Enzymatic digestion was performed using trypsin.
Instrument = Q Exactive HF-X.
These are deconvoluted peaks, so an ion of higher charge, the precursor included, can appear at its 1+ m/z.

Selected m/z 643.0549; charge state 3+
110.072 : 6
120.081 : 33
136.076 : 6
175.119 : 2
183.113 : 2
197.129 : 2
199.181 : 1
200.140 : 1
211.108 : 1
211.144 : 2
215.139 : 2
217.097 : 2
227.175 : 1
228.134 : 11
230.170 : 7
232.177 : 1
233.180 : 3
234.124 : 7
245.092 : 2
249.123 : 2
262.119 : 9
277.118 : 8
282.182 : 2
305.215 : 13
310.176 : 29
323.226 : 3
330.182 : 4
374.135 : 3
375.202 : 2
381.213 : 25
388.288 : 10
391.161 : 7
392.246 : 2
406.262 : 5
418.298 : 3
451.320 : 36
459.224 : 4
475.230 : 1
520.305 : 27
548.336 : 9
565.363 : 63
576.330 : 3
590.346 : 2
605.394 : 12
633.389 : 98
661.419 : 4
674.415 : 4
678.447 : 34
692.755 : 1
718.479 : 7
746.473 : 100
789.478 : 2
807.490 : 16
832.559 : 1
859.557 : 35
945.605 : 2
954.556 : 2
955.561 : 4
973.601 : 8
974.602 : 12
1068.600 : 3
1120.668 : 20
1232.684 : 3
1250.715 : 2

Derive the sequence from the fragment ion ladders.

The precursor at m/z 643.0549 with charge 3+ has a neutral mass of 1926.143 Da.

y ladder (C-terminus first), start = water + proton (19.018):
y1 451.320: +432.302 = K(+304.21)
y2 565.363: +114.043 = N
y3 678.447: +113.084 = L/I
y4 807.490: +129.043 = E
y5 954.556: +147.066 = F
y6 1068.600: +114.044 = N
From: last y ion; to: whole peptide (MH+); difference: 858.55 = a gap, not read here

The b ladder begins at 1.007 (a proton) and is read from the N-terminus:
b1 406.262: +405.255 = T with the terminal +304.21
b2 520.305: +114.043 = N
b3 633.389: +113.084 = L/I
b4 746.473: +113.084 = L/I
b5 859.557: +113.084 = L/I
b6 973.601: +114.044 = N
b7 1120.668: +147.067 = F

matched_peptide = (+304.21)-TNLLLNFEINK(+304.21); calculated_mass = 1926.144 Da. The ladders do not distinguish L from I.

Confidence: near certain, 99%
Labelled peaks: imm(F) = 120.081, internal-LL-CO = 199.181, internal-NL-CO = 200.140, internal-LL = 227.175, internal-NL = 228.134, internal-NF-CO = 234.124, internal-FE-CO = 249.123, internal-NF = 262.119, internal-FE = 277.118, whole tag = 305.215, internal-LNF = 375.202, internal-NFE = 391.161, b1 = 406.262, y1 = 451.320, b2 = 520.305, y2-NH3 = 548.336, y2 = 565.363, a3 = 605.394, b3 = 633.389, y3-NH3 = 661.419, y3 = 678.447, a4 = 718.479, b4 = 746.473, y4-H2O = 789.478, y4 = 807.490, b5 = 859.557, a6 = 945.605, y5 = 954.556, b6 = 973.601, y6 = 1068.600, b7 = 1120.668, b8-NH3 = 1232.684